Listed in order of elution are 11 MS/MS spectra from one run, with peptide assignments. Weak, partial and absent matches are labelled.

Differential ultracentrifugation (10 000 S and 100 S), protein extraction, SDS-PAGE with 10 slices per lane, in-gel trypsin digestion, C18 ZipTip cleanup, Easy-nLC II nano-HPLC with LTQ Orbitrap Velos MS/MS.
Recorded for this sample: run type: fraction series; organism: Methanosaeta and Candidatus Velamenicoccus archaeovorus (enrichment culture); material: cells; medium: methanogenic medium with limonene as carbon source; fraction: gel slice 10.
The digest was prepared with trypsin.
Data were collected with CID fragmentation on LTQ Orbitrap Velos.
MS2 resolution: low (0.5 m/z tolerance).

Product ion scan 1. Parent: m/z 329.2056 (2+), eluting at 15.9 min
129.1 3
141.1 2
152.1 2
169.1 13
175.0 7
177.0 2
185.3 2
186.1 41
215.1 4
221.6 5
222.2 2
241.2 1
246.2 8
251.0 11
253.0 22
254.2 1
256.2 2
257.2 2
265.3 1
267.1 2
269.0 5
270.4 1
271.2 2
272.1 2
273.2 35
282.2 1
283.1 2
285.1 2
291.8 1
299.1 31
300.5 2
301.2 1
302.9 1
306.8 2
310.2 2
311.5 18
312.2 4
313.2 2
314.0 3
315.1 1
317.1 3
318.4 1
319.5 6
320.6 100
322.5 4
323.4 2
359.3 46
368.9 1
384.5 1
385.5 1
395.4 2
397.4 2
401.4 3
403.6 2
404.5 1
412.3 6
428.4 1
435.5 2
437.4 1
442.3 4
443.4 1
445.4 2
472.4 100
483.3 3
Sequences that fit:
- GAGLIAR [0.90]
Modifications: none
Annotation: y2 246.2; y3 359.3; y4 472.4; b2 129.1; b3 186.1; b4 299.1; b5 412.3; b6 483.3; b3-NH3 169.1; a4 271.2; prec-H2O++ 320.6

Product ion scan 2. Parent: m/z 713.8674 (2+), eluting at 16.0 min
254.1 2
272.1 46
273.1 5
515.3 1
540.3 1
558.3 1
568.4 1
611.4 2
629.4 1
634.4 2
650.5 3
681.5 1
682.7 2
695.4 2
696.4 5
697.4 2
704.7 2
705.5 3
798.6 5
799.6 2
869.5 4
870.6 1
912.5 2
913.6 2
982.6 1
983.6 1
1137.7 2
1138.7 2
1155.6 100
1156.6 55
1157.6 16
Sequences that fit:
- NNSNQIEELIPR [0.30]
Annotation: y2 272.1; y7 869.5; b10 1155.6; b8-NH3 912.5; b10-H2O 1137.7; y7 M+1 870.6; b8-NH3 M+1 913.6; b10-H2O M+1 1138.7; b10 M+1 1156.6

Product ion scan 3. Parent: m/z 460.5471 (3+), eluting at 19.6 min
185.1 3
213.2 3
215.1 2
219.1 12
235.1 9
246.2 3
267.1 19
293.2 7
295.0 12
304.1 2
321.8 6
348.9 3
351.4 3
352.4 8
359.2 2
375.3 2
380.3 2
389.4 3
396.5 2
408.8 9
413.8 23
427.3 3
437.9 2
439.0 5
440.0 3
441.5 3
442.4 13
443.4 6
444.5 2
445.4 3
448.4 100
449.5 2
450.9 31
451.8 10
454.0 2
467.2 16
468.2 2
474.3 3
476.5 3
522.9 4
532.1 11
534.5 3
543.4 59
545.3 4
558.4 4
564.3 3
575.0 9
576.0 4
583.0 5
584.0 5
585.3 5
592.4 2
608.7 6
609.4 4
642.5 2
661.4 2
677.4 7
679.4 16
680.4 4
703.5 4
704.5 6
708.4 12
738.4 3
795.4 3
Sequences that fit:
- YMGDPHSGSTSIK [0.90]
Modifications: none
Annotation: y4 448.4; y6 592.4; y7 679.4; y8++ 408.8; y11++ 543.4; b2 295.0; b3 352.4; b4 467.2; b5 564.3; a2 or y8-H2O+++ 267.1; y4 M+1 449.5; b4 M+1 468.2; y7 M+1 680.4

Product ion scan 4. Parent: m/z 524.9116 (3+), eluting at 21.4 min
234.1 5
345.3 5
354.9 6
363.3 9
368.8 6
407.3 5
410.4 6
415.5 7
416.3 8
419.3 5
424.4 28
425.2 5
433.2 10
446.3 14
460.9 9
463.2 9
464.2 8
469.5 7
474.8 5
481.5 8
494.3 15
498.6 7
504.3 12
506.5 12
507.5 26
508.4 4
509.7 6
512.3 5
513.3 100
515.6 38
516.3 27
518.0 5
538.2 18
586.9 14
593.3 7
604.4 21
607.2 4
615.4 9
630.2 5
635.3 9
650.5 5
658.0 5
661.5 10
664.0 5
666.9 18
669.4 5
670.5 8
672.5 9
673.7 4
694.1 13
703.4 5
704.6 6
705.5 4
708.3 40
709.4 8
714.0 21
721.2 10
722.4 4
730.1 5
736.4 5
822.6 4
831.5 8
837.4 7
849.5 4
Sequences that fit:
- KSYAANTEDEMVSK [0.90]
Modifications: none
Annotation: y2 234.1; y5 593.3; y6 708.3; y7 837.4; y7++ 419.3; b6 635.3; b7 736.4; b7++ 368.8; y4-H2O 446.3; y8-H2O++ 460.9; b8-H2O++ 424.4; b12-H2O++ 661.5; b8++ or b4-NH3 433.2; b12++ or y12-H2O++ 670.5; b13++ or y13-H2O++ 714.0; y6 M+1 709.4

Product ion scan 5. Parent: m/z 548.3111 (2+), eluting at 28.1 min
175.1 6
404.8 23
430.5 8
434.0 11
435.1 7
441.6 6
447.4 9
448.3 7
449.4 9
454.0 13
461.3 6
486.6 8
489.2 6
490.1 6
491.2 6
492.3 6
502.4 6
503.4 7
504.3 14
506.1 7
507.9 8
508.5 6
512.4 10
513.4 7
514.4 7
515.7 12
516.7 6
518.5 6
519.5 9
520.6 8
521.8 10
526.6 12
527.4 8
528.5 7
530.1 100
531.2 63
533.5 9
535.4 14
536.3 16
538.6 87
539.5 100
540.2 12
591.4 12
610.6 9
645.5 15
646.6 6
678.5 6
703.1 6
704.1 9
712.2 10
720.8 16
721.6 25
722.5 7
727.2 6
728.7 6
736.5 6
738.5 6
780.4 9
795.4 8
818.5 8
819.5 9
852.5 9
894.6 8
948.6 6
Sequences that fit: unassigned

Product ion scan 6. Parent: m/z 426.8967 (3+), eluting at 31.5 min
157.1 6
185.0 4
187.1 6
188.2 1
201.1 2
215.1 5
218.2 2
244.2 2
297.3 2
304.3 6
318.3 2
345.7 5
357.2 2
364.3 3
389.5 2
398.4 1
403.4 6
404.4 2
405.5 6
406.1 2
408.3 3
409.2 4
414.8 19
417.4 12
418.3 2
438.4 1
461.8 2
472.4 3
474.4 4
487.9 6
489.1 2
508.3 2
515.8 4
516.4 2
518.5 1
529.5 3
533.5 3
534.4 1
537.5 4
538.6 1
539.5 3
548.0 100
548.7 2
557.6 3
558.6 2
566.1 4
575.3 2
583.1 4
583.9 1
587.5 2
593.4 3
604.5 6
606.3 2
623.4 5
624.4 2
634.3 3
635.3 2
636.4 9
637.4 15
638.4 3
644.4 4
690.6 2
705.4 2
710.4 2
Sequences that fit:
- AILGAYDSMLPK [0.85]
Modifications: none
Annotation: y3 357.2; y5 575.3; y6++ 345.7; y10++ 548.0; b2 185.0; b5-H2O 408.3

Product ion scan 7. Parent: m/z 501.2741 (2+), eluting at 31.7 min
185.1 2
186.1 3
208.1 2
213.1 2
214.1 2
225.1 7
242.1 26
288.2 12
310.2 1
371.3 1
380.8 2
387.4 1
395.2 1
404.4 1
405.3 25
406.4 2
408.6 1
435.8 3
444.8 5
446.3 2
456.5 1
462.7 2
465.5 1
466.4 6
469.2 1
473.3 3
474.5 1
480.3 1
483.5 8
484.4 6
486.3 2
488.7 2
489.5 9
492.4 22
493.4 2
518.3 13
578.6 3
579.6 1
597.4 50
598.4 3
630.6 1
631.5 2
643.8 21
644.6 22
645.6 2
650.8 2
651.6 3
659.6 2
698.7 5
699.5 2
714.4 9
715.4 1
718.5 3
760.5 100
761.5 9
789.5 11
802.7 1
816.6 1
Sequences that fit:
- IQYPPDIR [0.70]
Annotation: y2 288.2; y5 597.4; y6 760.5; y6++ 380.8; y7++ 444.8; b2 242.1; b3 405.3; b6 714.4; y7-H2O++ 435.8; b2-NH3 225.1; prec-H2O++ 492.4; b3 M+1 406.4; y5 M+1 598.4; b6 M+1 715.4; y6 M+1 761.5

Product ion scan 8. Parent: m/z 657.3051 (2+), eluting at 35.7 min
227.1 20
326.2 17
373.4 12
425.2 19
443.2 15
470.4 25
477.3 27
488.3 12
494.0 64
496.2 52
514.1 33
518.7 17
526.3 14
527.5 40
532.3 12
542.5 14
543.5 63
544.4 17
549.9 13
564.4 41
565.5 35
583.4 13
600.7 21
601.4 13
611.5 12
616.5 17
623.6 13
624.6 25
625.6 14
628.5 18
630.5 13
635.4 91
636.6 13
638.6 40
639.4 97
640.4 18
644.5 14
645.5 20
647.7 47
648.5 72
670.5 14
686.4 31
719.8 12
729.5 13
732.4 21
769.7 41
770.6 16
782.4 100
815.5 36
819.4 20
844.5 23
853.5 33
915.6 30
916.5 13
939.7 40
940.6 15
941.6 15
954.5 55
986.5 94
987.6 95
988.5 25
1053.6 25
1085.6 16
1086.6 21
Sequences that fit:
- EMVTAFASGDSAK [0.99]
Modifications: none
Annotation: y5 477.3; y6 564.4; y7 635.4; y8 782.4; y9 853.5; y10 954.5; y11 1053.6; y11++ 527.5; b5 532.3; b4-H2O 443.2; b7-H2O 732.4; b8-H2O 819.4; prec-H2O++ 648.5; y7 M+1 636.6

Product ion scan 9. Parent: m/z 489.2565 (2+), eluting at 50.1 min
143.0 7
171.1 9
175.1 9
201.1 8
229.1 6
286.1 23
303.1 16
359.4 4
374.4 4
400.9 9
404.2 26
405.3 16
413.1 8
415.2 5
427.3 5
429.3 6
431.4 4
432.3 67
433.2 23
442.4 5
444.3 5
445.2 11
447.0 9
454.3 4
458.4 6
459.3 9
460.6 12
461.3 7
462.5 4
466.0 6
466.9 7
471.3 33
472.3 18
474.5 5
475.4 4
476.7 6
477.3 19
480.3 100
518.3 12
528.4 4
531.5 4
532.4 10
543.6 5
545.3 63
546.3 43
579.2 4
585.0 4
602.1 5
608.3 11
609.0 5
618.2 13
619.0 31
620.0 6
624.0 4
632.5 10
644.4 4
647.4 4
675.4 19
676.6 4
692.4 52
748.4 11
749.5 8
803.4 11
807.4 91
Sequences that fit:
- GLDFLEQR [0.98]
Modifications: none
Annotation: y1 175.1; y2 303.1; y3 432.3; y4 545.3; y5 692.4; y6 807.4; y6++ 404.2; b2 171.1; b3 286.1; b6 675.4; b7 803.4; a5 518.3; a6 647.4; prec-H2O++ 480.3; b6 M+1 676.6

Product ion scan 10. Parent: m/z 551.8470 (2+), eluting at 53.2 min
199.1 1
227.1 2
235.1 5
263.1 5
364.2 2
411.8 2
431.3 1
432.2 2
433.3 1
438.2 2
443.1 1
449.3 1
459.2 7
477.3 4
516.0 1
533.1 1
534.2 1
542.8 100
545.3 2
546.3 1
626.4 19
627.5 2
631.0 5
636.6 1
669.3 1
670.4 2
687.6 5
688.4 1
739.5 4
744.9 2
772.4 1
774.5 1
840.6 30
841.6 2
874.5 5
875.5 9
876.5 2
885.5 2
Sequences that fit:
- VYTIPLGIVK [0.80]
Annotation: y6 626.4; y7 739.5; y8 840.6; b2 263.1; b3 364.2; b4 477.3; b6 687.6; b4-H2O 459.2; a2 235.1; prec-H2O++ 542.8; y6 M+1 627.5; b6 M+1 688.4; y8 M+1 841.6

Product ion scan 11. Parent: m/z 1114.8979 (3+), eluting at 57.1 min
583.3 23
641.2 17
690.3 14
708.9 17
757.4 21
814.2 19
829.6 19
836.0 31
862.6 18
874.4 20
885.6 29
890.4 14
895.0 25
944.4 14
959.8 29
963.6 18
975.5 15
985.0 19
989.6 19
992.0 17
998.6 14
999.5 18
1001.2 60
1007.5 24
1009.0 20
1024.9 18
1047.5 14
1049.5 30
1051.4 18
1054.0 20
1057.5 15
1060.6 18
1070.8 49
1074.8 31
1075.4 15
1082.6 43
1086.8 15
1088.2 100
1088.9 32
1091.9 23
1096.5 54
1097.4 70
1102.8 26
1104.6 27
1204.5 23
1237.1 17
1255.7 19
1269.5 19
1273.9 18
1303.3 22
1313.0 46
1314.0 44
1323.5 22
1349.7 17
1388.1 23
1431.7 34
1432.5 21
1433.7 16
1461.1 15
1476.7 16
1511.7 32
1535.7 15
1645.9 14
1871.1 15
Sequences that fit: none found